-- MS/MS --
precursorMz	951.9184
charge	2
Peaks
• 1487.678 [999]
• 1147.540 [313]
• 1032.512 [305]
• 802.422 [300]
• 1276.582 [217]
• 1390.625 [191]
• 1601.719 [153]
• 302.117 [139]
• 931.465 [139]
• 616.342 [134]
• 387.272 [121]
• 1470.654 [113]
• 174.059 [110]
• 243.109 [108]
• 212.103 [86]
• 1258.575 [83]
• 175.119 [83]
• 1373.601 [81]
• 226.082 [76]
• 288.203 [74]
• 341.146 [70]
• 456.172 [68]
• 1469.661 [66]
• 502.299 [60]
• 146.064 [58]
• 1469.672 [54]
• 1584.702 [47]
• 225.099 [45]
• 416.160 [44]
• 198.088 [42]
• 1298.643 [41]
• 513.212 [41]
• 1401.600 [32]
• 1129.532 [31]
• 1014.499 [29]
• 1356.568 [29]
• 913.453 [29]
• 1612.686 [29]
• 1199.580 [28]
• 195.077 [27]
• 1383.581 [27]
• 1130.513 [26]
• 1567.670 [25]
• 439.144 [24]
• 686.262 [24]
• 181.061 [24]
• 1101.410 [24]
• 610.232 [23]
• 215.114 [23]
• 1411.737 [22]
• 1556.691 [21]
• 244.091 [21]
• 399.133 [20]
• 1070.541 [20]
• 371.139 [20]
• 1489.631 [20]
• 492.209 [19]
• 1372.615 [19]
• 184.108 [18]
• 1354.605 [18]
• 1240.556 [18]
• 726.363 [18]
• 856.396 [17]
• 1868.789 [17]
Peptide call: (+42.01)-MQNPNEDTEWNDVLR
ID confidence: 99%
Other candidates: n/a
Modified residues: acetylation on the N-terminus | Molecular formula: C79H119N23O30S | Share of listed intensity explained: 88% | Cleavages seen: 14 of 14 | Precursor neutral mass: 1901.822 Da | Stretches of unproven order: none
Ion assignments:
ion	m/z
y_1	175.119
y_2	288.203
y_3	387.272
y_4	502.299
y_5	616.342
y_6	802.422
y_7	931.465
y_8	1032.512
y_9	1147.540
y_10	1276.582
y_11	1390.625
y_12	1487.678
y_13	1601.719
b_1	174.059
b_2	302.117
b_3	416.160
b_4	513.212
b_9	1101.410
y_7-18	913.453
y_8-18	1014.499
y_9-18	1129.532
y_9-17	1130.513
y_10-18	1258.575
y_11-18	1372.615
y_11-17	1373.601
y_12-18	1469.661
y_12-17	1470.654
y_13-17	1584.702
y_14-18(2+)	856.396
b_3-17	399.133
b_5-17	610.232
a_1	146.064
int NP-28	184.108
int NP	212.103
int QN-28	215.114
int NE-18	226.082
int QN	243.109
int NE	244.091
int PNE	341.146
int PNED	456.172
int PNEDTE	686.262

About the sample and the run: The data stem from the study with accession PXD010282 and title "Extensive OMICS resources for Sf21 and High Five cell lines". The study covers Spodoptera frugiperda and Trichoplusia ni. Sample details: strain: High Five; material: cells; extract: tryptic peptides, high pH reversed-phase prefractionated; method: MaxQuant Andromeda peak list, HCD FTMS. Enzyme used for proteolysis: trypsin. The software merged each recognised isotope cluster into one peak at charge 1.